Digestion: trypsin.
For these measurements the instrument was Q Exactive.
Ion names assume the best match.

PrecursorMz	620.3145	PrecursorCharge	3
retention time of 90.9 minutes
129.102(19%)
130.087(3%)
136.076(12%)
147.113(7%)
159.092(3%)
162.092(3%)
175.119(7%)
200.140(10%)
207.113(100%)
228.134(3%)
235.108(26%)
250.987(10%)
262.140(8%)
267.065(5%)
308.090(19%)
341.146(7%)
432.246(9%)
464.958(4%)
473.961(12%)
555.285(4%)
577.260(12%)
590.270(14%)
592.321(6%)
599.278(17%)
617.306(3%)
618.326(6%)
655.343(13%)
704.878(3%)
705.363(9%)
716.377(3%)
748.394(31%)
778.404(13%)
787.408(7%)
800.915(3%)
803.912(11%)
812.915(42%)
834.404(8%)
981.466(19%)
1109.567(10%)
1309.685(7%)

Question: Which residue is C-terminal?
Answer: K, that is, lysine.

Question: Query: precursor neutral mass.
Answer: 1857.922 Da. Working: subtract the proton mass 1.00728 from the m/z, then multiply by 3.

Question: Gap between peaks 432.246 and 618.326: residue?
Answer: Peak-to-peak difference 186.080; matches tryptophan (W), residue mass 186.079.

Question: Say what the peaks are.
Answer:
147.113: y1 +K
262.140: y2 +D
432.246: y4 +GL
618.326: y5 +W
705.363: y6 +S
834.404: y7 +E
981.466: y8 +F
1109.567: y9 +K
555.285: y9^2+
1309.685: y11 +SL
655.343: y11^2+
704.878: y12^2+ +V
748.394: y13^2+ +S
812.915: y14^2+ +E
235.108: b2 +SF
129.102: y1-H2O
130.087: y1-NH3
803.912: y14-H2O^2+
207.113: a2
159.092: W immonium

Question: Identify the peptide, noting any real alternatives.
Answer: SFESVSLKFESWGLDK (almost certain, 99%)

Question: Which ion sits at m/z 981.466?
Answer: The peak at m/z 981.466 belongs to y8, i.e. the last 8 residues (FESWGLDK), charge 1+.

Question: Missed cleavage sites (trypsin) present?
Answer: 1 (after K8).

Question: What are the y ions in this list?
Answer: y1, y2, y4, y5, y6, y7, y8, y9, y11, y12, y13 and y14.